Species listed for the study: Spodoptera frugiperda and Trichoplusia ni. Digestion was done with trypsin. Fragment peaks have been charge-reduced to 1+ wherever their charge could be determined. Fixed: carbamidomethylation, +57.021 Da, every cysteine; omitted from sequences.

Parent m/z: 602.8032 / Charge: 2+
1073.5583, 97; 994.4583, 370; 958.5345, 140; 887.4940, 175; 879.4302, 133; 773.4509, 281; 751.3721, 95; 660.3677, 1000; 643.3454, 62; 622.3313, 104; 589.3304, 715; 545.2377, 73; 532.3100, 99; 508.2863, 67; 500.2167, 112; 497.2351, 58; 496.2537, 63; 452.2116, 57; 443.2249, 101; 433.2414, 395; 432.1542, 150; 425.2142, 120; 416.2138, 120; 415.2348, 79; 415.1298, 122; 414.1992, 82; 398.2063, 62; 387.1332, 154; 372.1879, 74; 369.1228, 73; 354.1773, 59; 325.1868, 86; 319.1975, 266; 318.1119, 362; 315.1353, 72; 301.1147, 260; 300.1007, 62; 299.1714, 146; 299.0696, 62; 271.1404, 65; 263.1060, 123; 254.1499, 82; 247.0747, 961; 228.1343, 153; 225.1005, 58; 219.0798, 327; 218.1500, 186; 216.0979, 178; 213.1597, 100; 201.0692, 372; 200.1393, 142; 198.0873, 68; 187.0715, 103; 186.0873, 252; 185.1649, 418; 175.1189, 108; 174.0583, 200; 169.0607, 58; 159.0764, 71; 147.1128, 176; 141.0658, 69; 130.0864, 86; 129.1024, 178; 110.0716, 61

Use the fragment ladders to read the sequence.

Since the precursor at m/z 602.8032 has charge 2+, its neutral mass is 1203.592 Da.

y series, reading in from the C-terminus, initial value water plus a proton (19.018):
y1 147.1128: +128.0950 = K
y2 218.1500: +71.0372 = A
y3 319.1975: +101.0475 = T
y4 433.2414: +114.0439 = N
y5 532.3100: +99.0686 = V
y6 589.3304: +57.0204 = G
y7 660.3677: +71.0373 = A
y8 773.4509: +113.0832 = L/I
y9 887.4940: +114.0431 = N
y10 958.5345: +71.0405 = A
y11 1073.5583: +115.0238 = D
Whole peptide (MH+) minus the last y ion: 131.04 = M

b ions: N-terminus first, starting mass one proton (1.007):
b2 247.0747: +246.0674 = possibly D + M
b3 318.1119: +71.0372 = A
b4 432.1542: +114.0423 = N
b5 545.2377: +113.0835 = L/I

The spectrum is assigned to MDANLAGVNTAK, calculated mass 1203.592 Da. The masses do not tell L from I, so that choice is not read from the ladders.

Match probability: 99%
Annotation:
* 147.1128 = y1
* 218.1500 = y2
* 319.1975 = y3
* 433.2414 = y4
* 532.3100 = y5
* 589.3304 = y6
* 660.3677 = y7
* 773.4509 = y8
* 887.4940 = y9
* 958.5345 = y10
* 1073.5583 = y11
* 247.0747 = b2
* 318.1119 = b3
* 432.1542 = b4
* 545.2377 = b5
* 129.1024 = y1-H2O
* 130.0864 = y1-NH3
* 200.1393 = y2-H2O
* 416.2138 = y4-NH3
* 643.3454 = y7-NH3
* 300.1007 = b3-H2O
* 415.1298 = b4-NH3
* 219.0798 = a2
* 159.0764 = int(DA-CO)
* 186.0873 = int(AN)
* 187.0715 = int(DA)
* 198.0873 = int(NT-H2O)
* 216.0979 = int(NT)
* 228.1343 = int(NL)
* 271.1404 = int(GVN)
* 299.1714 = int(ANL)
* 301.1147 = int(DAN)
* 372.1879 = int(GVNT)
* 414.1992 = int(DANL)